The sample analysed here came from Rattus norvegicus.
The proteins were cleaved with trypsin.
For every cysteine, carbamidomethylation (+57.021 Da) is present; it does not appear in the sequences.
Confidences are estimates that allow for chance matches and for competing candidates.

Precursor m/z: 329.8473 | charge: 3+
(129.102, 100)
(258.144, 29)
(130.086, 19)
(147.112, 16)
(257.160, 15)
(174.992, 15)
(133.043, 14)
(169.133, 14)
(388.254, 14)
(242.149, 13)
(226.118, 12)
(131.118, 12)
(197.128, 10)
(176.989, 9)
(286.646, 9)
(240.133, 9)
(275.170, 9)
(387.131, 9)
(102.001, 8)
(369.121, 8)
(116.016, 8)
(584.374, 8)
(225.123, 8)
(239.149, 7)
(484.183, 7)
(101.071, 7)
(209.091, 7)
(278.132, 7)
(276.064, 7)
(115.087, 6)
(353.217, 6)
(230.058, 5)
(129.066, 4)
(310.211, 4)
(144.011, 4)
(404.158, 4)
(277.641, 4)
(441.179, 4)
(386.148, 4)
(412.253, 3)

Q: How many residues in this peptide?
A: It contains 8 residues.

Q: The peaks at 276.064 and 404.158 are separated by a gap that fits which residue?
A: The gap comes to 128.094. The residue that fits is lysine (K), residue mass 128.095.

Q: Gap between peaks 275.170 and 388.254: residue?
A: Delta = 113.084; match: leucine or isoleucine (L/I) (residue mass 113.084).

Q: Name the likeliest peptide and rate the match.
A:
1. CDKPVLQK (99%)

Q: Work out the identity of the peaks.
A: y1-18 = 129.102; y2-17 = 258.144; y1-17 = 130.086; y1 = 147.112; y2-18 = 257.160; a1 = 133.043; y3 = 388.254; y2 = 275.170; b3-17 = 387.131; y5 = 584.374; b4-17 = 484.183; Q immonium = 101.071; b2 = 276.064; internal-PVL = 310.211; b3 = 404.158; b3-18 = 386.148

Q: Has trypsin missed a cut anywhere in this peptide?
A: No, none.

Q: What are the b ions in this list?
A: b2 and b3.

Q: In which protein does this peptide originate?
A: Albumin (Alb, P02770), residues 303 to 310.